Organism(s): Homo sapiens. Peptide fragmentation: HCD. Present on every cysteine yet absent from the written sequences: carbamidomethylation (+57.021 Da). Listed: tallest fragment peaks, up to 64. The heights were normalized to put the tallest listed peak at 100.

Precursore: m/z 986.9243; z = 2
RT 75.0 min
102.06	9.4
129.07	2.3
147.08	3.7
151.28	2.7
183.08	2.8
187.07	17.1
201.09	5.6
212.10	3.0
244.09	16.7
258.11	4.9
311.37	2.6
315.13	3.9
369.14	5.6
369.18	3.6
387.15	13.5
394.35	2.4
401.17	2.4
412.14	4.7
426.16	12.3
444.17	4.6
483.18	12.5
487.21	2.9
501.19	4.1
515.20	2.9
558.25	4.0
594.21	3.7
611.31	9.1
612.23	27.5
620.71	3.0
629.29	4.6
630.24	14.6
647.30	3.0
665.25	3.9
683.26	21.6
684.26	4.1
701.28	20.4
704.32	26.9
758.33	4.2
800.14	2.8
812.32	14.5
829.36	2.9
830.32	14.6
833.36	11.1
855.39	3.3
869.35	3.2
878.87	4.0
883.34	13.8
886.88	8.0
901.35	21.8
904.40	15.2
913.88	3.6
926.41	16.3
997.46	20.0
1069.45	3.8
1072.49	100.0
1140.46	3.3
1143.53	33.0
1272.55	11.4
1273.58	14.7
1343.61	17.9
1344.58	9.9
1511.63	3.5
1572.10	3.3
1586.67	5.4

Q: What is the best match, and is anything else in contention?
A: EAGEGGEAEAPAAEGGKDEAAG, probability 0.99

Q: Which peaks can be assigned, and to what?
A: 102.06 [a1+]; 129.07 [y2-H2O+]; 147.08 [y2+]; 183.08 [b2-H2O+]; 187.07 [int(GE)]; 201.09 [b2+]; 244.09 [int(GEG)]; 258.11 [b3+]; 315.13 [int(AGEG)]; 369.14 [b4-H2O+]; 387.15 [b4+]; 401.17 [int(EAEA)]; 426.16 [b5-H2O+]; 444.17 [b5+]; 483.18 [b6-H2O+]; 501.19 [b6+]; 612.23 [b7-H2O+]; 629.29 [y7-H2O+]; 630.24 [b7+]; 647.30 [y7+]; 683.26 [b8-H2O+]; 701.28 [b8+]; 704.32 [y8+]; 812.32 [b9-H2O+]; 830.32 [b9+]; 833.36 [y9+]; 869.35 [b19-H2O++]; 883.34 [b10-H2O+]; 886.88 [y20++]; 901.35 [b10+]; 904.40 [y10+]; 913.88 [b20++]; 1069.45 [b12+]; 1072.49 [y12+]; 1140.46 [b13+]; 1143.53 [y13+]; 1272.55 [y14+]; 1343.61 [y15+]; 1511.63 [b17+]; 1586.67 [y18+]

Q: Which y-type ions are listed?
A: y2, y7, y8, y9, y10, y12, y13, y14, y15, y18 and y20.

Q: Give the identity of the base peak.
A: The signal at m/z 1072.49 is annotated y12+: the last 12 residues (PAAEGGKDEAAG), charge 1+.